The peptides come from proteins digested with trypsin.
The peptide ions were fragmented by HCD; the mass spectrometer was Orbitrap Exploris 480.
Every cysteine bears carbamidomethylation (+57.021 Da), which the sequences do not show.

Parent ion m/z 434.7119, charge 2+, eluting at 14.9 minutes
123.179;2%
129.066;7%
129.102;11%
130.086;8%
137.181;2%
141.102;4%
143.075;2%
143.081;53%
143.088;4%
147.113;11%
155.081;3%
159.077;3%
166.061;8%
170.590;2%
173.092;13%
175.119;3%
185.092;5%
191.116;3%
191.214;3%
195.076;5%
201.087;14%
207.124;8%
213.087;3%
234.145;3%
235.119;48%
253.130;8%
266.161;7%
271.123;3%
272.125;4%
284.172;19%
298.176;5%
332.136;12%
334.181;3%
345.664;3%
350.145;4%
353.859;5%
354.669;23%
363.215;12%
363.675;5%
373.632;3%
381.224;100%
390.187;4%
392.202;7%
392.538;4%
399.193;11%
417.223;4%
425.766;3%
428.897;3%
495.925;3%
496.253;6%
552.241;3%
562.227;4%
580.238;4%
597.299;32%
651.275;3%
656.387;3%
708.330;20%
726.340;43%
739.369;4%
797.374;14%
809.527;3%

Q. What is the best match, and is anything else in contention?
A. AAETDPHK [99%]

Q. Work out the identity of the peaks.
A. 129.102 -> y1-H2O, 130.086 -> y1-NH3, 143.081 -> b2, 147.113 -> y1, 173.092 -> internal AE-CO, 185.092 -> internal DP-CO, 201.087 -> internal AE, 207.124 -> internal PH-CO, 213.087 -> internal DP, 235.119 -> internal PH, 266.161 -> y2-H2O, 272.125 -> b3, 284.172 -> y2, 350.145 -> internal DPH, 354.669 -> y6-H2O++, 363.215 -> y3-H2O, 363.675 -> y6++, 381.224 -> y3, 390.187 -> y7-H2O++, 399.193 -> y7++, 496.253 -> y4, 597.299 -> y5, 708.330 -> y6-H2O, 726.340 -> y6, 797.374 -> y7

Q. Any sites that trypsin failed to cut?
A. Missed cleavages: none.

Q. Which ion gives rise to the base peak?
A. The identity of the m/z 381.224 peak is y3: the last 3 residues (PHK), charge 1+.